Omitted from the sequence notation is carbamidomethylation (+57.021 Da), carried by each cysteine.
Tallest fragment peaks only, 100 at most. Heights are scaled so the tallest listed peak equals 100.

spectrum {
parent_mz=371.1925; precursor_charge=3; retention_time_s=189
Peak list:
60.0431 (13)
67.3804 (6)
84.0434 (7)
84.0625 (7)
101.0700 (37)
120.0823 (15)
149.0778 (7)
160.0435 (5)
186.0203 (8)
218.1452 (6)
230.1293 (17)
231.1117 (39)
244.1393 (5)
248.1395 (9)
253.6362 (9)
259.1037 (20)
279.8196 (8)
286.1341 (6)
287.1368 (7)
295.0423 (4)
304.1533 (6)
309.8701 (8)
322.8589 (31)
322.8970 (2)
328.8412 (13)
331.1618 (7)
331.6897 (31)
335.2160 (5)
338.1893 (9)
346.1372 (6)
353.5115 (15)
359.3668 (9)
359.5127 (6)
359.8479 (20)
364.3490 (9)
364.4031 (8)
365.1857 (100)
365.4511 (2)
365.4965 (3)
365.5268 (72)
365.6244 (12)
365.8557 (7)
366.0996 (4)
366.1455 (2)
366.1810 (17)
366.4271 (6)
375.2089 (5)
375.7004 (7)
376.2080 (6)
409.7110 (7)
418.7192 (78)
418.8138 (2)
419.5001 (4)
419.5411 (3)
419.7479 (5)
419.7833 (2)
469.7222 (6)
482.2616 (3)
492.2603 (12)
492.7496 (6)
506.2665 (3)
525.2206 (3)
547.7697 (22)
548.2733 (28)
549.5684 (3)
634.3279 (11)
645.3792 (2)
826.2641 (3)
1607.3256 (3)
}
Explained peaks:
506.2665	y4
253.6362	y4++
331.6897	y5++
375.2089	y6++
418.7192	y7++
492.2603	y8++
409.7110	y7-H2O++
259.1037	b2-NH3
346.1372	b3-NH3
101.0700	a1
248.1395	a2
365.1857	precursor-H2O+++
60.0431	imm. S
84.0434	imm. Q-NH3
120.0823	imm. F
Possible identities:
  QFSSRPAYR | very strong, 98%
Mods: none
Chemical formula: C49H74N16O14
Theoretical neutral mass: 1110.5570 Da
Precursor mass error: -1.2 ppm
Share of listed intensity explained: 40%
Cleavages seen: 5 of 8
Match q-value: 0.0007
Observed mass: 1110.556 Da
Order taken from the database: P6-R9

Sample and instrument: The digest was prepared with trypsin. The fragments were produced by CID.